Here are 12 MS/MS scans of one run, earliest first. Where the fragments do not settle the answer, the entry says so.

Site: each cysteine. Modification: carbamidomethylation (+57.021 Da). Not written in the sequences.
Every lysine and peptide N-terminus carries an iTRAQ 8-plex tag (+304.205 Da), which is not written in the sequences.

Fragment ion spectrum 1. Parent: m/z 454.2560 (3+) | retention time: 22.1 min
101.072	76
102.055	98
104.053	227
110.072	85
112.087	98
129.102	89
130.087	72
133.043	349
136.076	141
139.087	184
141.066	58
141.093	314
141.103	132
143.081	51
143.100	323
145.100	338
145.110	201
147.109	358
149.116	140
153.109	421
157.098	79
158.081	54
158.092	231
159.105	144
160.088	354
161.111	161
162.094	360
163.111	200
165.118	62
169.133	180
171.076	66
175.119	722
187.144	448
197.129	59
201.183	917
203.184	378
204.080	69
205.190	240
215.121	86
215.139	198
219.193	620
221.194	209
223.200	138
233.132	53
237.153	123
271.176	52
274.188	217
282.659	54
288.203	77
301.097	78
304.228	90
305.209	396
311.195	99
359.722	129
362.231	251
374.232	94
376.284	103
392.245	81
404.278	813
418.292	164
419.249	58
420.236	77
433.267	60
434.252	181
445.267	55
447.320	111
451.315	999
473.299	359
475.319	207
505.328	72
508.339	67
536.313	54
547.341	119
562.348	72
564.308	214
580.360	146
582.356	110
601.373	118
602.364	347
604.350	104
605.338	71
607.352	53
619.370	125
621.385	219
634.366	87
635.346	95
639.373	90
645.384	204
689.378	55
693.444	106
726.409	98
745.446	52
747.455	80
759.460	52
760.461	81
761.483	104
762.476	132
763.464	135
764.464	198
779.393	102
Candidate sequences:
1) VCASGMK 0.99
Modifications: only the fixed ones
Elemental formula: C43[13C]14H101N15[15N]2O16S2
Share of listed intensity explained: 20%
Stretches of unproven order: none
Annotated peaks: y1 +K 451.315, y2 +M 582.356, y3 +G 639.373, y4 +S 726.409, b1 +V 404.278, b2 +C 564.308, b3 +A 635.346, b5 +SG 779.393, a1 376.284, a2 536.313, a3 607.352, immonium M 104.053, immonium C(cam) 133.043, intact tag 305.209

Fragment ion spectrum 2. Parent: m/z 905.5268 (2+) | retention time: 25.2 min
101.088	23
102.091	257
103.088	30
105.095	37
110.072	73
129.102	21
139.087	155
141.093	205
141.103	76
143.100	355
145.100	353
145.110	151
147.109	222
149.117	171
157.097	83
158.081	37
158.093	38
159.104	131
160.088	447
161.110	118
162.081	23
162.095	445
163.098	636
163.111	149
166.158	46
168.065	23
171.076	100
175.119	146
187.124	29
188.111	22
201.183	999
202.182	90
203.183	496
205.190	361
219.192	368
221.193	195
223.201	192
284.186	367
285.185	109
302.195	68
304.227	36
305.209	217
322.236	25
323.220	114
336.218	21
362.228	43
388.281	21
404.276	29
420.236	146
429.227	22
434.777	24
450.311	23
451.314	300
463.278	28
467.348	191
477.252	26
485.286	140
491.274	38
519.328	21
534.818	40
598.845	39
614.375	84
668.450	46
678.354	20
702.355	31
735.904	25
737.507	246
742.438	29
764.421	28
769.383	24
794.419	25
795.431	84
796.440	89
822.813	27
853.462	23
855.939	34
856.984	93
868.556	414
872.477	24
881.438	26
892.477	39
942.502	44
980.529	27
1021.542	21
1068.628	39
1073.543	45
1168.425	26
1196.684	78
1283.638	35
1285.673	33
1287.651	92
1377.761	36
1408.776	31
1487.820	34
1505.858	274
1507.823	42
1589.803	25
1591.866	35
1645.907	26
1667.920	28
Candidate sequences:
1) KMAEQYK 0.90
Modifications: only the fixed ones
Elemental formula: C60[13C]21H136N19[15N]3O21S
Share of listed intensity explained: 14%
Stretches of unproven order: A3-E4
Annotated peaks: y1 +K 451.314, y2 +Y 614.375, y3 +Q 742.438, y5 +AE 942.502, y6 +M 1073.543, b1 +K 737.507, b2 +M 868.556, b4 +AE 1068.628, b4(2+) 534.818, b5 +Q 1196.684, b5(2+) 598.845, y4-H2O 853.462, intact tag 305.209

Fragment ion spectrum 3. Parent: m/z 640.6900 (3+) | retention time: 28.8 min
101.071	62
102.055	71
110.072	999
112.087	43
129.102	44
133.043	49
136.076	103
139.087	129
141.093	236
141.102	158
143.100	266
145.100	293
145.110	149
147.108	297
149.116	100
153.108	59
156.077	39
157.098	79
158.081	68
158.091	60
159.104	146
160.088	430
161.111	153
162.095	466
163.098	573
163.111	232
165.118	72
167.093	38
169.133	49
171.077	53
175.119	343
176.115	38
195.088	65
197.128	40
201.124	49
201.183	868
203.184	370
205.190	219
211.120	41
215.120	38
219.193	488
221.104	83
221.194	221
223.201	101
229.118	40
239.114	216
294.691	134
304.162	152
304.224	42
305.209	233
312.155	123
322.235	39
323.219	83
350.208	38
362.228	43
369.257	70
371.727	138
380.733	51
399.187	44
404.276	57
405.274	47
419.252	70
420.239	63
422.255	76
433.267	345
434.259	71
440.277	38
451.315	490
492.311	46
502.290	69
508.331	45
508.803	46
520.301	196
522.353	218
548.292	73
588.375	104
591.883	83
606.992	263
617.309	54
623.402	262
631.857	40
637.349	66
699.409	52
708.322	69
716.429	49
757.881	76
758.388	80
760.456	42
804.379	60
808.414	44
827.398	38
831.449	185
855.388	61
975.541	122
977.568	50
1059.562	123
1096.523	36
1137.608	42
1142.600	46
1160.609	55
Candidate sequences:
1) QSPVDIDTHTAK 0.99
Modifications: only the fixed ones
Elemental formula: C69[13C]14H138N22[15N]2O27
Share of listed intensity explained: 28%
Stretches of unproven order: P3-V4, I6-D7
Annotated peaks: y1 +K 451.315, y2 +A 522.353, y3 +T 623.402, y4 +H 760.456, y4(2+) 380.733, b1 +Q 433.267, b2 +S 520.301, b4 +PV 716.429, b5 +D 831.449, b7 +ID 1059.562, b8 +T 1160.609, y4-H2O(2+) 371.727, y5-H2O(2+) 422.255, b2-H2O 502.290, b8-H2O 1142.600, a1 405.274, a2 492.311, PVD internal 312.155, SPVD internal 399.187, immonium Q 101.071, immonium H 110.072, intact tag 305.209

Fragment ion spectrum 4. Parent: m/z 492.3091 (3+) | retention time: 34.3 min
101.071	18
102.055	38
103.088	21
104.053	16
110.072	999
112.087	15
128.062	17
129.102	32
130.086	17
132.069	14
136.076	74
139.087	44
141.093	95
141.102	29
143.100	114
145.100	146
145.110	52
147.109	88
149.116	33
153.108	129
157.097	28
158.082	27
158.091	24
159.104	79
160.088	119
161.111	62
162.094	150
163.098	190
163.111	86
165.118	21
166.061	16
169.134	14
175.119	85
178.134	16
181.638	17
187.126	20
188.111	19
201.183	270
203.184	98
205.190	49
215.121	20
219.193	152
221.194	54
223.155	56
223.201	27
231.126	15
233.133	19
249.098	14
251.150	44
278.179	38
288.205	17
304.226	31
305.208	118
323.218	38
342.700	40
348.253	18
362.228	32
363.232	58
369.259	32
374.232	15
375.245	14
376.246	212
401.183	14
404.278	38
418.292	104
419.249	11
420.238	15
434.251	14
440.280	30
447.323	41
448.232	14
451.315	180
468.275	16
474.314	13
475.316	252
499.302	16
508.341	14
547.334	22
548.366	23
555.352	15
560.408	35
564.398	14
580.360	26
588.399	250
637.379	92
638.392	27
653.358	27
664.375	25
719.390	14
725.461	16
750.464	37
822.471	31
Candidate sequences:
1) AVLHIGEK 0.99
Modifications: only the fixed ones
Elemental formula: C53[13C]14H115N17[15N]2O17
Share of listed intensity explained: 38%
Stretches of unproven order: none
Annotated peaks: y1 +K 451.315, y2 +E 580.360, y3 +G 637.379, y4 +I 750.464, b1 +A 376.246, b2 +V 475.316, b3 +L 588.399, b4 +H 725.461, b4(2+) 363.232, a1 348.253, a2 447.323, a3 560.408, immonium E 102.055, immonium H 110.072

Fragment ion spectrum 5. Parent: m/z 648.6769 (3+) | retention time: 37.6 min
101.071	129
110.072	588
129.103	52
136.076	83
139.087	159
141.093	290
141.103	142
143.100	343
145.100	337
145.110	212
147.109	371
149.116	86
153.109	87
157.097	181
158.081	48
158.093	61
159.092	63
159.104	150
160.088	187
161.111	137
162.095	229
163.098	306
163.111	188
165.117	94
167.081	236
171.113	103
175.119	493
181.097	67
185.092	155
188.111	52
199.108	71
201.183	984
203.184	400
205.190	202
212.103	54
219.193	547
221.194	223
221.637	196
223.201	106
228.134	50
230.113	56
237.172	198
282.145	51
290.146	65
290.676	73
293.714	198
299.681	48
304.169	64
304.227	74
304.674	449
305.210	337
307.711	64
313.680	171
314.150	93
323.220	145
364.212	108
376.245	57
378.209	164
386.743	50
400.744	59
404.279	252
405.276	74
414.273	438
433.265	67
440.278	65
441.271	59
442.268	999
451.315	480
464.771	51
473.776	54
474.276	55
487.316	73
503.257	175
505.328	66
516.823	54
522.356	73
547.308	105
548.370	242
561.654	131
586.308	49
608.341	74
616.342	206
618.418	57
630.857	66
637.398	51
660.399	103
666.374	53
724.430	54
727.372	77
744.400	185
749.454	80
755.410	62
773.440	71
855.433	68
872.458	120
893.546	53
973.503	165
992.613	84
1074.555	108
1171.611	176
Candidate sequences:
1) HPSFPTTQQLNVDR 0.99
Modifications: only the fixed ones
Elemental formula: C78[13C]7H134N25[15N]O26
Share of listed intensity explained: 32%
Stretches of unproven order: P2-S3, N11-V12
Annotated peaks: y1 +R 175.119, y2 +D 290.146, y4 +NV 503.257, y5 +L 616.342, y6 +Q 744.400, y7 +Q 872.458, y8 +T 973.503, y9 +T 1074.555, y10 +P 1171.611, y10(2+) 586.308, b1 +H 442.268, b1(2+) 221.637, b3(2+) +PS 313.680, y1-NH3 158.093, y6-NH3 727.372, y7-NH3 855.433, b3-H2O 608.341, b3-H2O(2+) 304.674, b4-H2O 755.410, b4-H2O(2+) 378.209, a1 414.273, immonium Q 101.071, immonium H 110.072

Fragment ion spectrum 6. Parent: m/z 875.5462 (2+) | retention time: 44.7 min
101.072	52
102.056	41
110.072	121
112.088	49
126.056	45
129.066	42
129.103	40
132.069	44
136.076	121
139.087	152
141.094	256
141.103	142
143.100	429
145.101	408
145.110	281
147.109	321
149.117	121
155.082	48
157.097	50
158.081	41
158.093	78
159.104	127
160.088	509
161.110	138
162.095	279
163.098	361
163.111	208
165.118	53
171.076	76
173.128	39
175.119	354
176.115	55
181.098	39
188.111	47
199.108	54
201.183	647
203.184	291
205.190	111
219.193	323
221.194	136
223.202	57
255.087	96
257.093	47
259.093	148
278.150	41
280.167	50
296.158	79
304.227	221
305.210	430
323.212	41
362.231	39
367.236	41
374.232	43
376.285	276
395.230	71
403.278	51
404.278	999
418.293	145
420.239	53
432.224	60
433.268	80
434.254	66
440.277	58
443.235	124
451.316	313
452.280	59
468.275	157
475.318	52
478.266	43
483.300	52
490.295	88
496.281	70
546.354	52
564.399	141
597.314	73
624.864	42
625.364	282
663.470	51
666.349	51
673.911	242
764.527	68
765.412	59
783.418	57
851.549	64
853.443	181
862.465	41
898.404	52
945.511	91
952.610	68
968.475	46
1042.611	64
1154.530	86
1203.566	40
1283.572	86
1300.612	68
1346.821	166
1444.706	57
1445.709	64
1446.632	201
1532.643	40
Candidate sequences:
1) VPPTVTSTVLK 0.99
Modifications: only the fixed ones
Elemental formula: C66[13C]14H140N18[15N]2O22
Share of listed intensity explained: 21%
Stretches of unproven order: P2-V5
Annotated peaks: y1 +K 451.316, y2 +L 564.399, y3 +V 663.470, y4 +T 764.527, y5 +S 851.549, y6 +T 952.610, y10 1346.821, y10(2+) 673.911, b1 +V 404.278, a1 376.285, intact tag 305.210

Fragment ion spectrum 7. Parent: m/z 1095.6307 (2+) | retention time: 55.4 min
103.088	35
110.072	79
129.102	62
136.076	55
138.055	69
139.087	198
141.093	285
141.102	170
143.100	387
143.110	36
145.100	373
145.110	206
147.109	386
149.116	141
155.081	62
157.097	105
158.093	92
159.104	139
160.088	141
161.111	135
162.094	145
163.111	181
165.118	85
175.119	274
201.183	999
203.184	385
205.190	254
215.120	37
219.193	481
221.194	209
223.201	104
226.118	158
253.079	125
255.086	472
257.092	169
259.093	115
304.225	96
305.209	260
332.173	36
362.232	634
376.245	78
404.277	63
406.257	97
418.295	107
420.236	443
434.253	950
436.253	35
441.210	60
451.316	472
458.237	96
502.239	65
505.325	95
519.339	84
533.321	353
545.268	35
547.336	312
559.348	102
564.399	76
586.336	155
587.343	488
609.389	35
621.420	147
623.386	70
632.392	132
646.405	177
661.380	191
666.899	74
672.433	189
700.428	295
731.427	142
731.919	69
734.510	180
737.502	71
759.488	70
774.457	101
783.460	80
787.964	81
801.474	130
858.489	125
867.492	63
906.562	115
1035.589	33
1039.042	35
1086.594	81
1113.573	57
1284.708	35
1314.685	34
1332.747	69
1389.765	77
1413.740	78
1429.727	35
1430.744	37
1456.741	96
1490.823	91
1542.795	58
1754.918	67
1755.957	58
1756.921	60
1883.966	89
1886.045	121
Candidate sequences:
1) GPQITGPSLEGDLGLK 0.99
Modifications: only the fixed ones
Elemental formula: C83[13C]14H164N24[15N]2O30
Share of listed intensity explained: 23%
Stretches of unproven order: P2-Q3, P7-L9, G11-D12
Annotated peaks: y1 +K 451.316, y2 +L 564.399, y3 +G 621.420, y4 +L 734.510, y6 +GD 906.562, y7 +E 1035.589, y10 +PSL 1332.747, y10(2+) 666.899, y11 +G 1389.765, y12 +T 1490.823, b1 +G 362.232, b3 +PQ 587.343, b4 +I 700.428, b5 +T 801.474, b6 +G 858.489, b10 1284.708, b12 +GD 1456.741, b5-H2O 783.460, a3 559.348, a4 672.433, intact tag 305.209

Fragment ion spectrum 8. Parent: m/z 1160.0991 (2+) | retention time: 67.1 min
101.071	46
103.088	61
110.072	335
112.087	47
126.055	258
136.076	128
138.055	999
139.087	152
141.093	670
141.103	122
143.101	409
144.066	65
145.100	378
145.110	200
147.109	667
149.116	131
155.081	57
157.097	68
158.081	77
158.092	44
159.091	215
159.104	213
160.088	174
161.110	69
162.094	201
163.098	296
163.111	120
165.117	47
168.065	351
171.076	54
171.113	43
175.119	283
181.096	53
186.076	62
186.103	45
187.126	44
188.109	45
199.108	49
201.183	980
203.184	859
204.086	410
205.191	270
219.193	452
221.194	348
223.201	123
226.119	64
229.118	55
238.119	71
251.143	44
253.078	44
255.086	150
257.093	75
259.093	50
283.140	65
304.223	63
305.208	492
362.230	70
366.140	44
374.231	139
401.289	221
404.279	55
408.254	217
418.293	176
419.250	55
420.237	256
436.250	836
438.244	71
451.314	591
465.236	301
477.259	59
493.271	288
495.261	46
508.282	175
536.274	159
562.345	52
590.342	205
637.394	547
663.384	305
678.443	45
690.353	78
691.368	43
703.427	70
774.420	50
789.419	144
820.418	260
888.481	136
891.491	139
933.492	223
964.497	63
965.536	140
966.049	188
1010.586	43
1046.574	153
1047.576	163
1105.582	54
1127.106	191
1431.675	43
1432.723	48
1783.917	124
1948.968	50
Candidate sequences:
1) CAPGVVGPAEADIDFDIIR 0.90
Modifications: only the fixed ones
Elemental formula: C95[13C]7H163N26[15N]O32S
Share of listed intensity explained: 11%
Stretches of unproven order: P3-G4, G7-D12, I13-D14, F15-D16
Annotated peaks: y1 +R 175.119, y3 +II 401.289, y5 +FD 663.384, y7 +ID 891.491, y17 1783.917, b1 +C 465.236, b2 +A 536.274, b4 +PG 690.353, b5 +V 789.419, b6 +V 888.481, y1-NH3 158.092, a2 508.282, immonium R-NH3 112.087

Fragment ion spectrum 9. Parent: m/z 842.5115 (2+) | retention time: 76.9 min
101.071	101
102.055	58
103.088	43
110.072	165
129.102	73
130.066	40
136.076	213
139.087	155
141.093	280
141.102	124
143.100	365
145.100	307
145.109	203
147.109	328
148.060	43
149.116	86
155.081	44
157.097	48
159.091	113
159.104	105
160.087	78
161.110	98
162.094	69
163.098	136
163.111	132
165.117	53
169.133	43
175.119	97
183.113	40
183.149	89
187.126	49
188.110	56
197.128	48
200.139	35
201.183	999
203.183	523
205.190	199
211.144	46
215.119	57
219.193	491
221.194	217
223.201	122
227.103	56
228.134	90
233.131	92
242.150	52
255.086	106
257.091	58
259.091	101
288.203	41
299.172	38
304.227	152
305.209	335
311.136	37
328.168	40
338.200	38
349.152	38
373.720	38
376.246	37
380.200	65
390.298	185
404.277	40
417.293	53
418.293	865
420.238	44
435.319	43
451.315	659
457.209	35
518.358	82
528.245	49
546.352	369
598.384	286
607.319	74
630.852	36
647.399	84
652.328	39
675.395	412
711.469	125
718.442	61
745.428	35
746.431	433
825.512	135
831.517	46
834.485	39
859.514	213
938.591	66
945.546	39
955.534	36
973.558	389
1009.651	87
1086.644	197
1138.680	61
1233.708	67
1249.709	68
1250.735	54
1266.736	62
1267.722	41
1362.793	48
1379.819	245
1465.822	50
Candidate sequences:
1) LQEALNLFK 0.99
Modifications: only the fixed ones
Elemental formula: C64[13C]14H130N18[15N]2O20
Share of listed intensity explained: 39%
Stretches of unproven order: none
Annotated peaks: y1 +K 451.315, y2 +F 598.384, y3 +L 711.469, y4 +N 825.512, y5 +L 938.591, y7 +EA 1138.680, y8 +Q 1266.736, b1 +L 418.293, b2 +Q 546.352, b3 +E 675.395, b4 +A 746.431, b5 +L 859.514, b6 +N 973.558, b7 +L 1086.644, b8 +F 1233.708, y8-NH3 1249.709, a1 390.298, a2 518.358, a3 647.399, a4 718.442, a5 831.517, ALN internal 299.172, immonium Q 101.071, immonium E 102.055, intact tag 305.209

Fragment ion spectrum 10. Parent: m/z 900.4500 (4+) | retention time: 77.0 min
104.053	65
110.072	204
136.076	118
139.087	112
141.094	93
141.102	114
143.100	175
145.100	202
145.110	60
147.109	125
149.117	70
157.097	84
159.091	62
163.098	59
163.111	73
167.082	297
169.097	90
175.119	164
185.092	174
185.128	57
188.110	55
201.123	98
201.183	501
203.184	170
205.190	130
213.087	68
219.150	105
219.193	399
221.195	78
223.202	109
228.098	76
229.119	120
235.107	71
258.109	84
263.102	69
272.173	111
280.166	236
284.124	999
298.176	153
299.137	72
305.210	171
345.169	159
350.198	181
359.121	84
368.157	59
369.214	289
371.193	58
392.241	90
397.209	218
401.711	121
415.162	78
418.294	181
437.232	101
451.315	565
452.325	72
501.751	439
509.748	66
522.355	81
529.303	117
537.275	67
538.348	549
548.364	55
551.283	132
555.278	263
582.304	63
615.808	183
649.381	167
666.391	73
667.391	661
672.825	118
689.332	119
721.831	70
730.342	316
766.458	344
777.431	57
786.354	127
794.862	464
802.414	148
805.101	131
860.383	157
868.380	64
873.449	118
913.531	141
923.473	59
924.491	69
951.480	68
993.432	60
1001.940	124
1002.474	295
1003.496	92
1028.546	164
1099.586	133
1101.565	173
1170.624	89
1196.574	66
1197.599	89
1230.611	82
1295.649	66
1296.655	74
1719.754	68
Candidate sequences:
1) SHCIAEVENDEM[Oxidation]PADLPSLAADFVESK 0.75
2) SHCIAEVENDEMPADLP[Oxidation]SLAADFVESK 0.15
Positional isomers that this scan does not fully resolve.
Annotated peaks for the leading candidate: y1 +K 451.315, y2 +S 538.348, y3 +E 667.391, y4 +V 766.458, y5 +F 913.531, y6 +D 1028.546, y7 +A 1099.586, y8 +A 1170.624, b1 +S 392.241, b2 +H 529.303, b3 +C 689.332, b3(2+) 345.169, b4 +I 802.414, b4(2+) 401.711, b5 +A 873.449, b5(2+) 437.232, b6(2+) +E 501.751, b7 +V 1101.565, b7(2+) 551.283, b8 +E 1230.611, b8(2+) 615.808, b9(2+) +N 672.825, b10(2+) +D 730.342, b11(2+) +E 794.862, b12(2+) +M[Oxidation] 868.380, y3-H2O 649.381, b10-NH3(2+) 721.831, b11-NH3(2+) 786.354, AAD internal 258.109, LPS-H2O internal 280.166, PAD internal 284.124, LPS internal 298.176, END internal 359.121, PSLA internal 369.214, LAAD internal 371.193, PADL internal 397.209, PSLAAD internal 555.278, immonium M 104.053, immonium H 110.072, intact tag 305.210

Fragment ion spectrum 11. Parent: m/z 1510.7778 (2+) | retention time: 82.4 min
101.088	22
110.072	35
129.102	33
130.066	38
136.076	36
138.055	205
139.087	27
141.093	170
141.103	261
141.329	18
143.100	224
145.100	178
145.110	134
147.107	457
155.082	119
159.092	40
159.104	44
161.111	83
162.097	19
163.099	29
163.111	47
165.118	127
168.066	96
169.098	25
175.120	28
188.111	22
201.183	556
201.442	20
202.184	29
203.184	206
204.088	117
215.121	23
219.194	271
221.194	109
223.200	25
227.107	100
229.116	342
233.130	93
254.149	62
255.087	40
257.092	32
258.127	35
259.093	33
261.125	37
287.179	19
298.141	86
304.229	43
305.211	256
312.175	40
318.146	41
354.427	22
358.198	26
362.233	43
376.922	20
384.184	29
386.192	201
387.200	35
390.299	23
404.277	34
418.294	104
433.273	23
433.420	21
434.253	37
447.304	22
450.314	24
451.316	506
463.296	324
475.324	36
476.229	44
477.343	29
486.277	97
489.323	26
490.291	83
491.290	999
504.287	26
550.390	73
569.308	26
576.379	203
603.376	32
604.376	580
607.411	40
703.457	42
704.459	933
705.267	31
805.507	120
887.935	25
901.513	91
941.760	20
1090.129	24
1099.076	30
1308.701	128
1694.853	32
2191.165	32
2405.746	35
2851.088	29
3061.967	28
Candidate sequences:
1) WLPAEYEDGFSLPYGWTPGVK 0.90
Modifications: only the fixed ones
Elemental formula: C131[13C]14H206N30[15N]2O38
Share of listed intensity explained: 44%
Stretches of unproven order: P3-E5, Y6-L12, P13-W16
Annotated peaks: y1 +K 451.316, y2 +V 550.390, y3 +G 607.411, y4 +P 704.459, y5 +T 805.507, y9 1308.701, b1 +W 491.290, b2 +L 604.376, b5 +PAE 901.513, b12-H2O 1694.853, a1 463.296, a2 576.379, PGV internal 254.149, PAE internal 298.141, PYG internal 318.146, PAEYED internal 705.267, immonium Y 136.076, immonium W 159.092, intact tag 305.211

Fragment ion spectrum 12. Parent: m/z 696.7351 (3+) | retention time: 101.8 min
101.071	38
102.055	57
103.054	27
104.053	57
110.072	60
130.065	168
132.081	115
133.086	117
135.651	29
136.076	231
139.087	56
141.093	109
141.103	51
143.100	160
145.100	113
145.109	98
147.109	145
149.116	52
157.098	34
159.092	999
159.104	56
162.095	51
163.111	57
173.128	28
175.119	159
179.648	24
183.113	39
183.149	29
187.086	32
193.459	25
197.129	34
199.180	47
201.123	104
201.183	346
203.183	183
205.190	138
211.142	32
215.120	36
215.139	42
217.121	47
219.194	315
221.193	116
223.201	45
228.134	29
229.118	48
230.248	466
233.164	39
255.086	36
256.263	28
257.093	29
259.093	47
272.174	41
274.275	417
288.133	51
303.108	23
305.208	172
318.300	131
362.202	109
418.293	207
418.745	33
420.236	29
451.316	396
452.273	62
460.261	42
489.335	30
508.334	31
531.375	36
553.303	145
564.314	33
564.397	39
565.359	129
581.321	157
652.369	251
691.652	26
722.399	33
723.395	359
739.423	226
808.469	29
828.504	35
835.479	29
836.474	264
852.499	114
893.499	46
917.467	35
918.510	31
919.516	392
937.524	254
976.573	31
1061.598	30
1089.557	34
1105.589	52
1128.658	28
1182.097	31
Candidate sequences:
1) FEAALTWILSSNK 0.99
Modifications: only the fixed ones
Elemental formula: C83[13C]14H154N22[15N]2O26
Share of listed intensity explained: 34%
Stretches of unproven order: F1-E2, W7-I8
Annotated peaks: y1 +K 451.316, y2 +N 565.359, y4 +SS 739.423, y5 +L 852.499, b2 +FE 581.321, b4 +AA 723.395, b5 +L 836.474, b6 +T 937.524, y4-NH3 722.399, y5-NH3 835.479, b6-H2O 919.516, b7-H2O 1105.589, immonium E 102.055, immonium W 159.092

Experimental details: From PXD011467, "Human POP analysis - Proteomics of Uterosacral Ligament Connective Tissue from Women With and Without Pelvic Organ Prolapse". Sampled organism(s): Homo sapiens. Sample details: material: uterosacral ligament connective tissue. The protease used was trypsin. What were the spectra measured on? Q Exactive.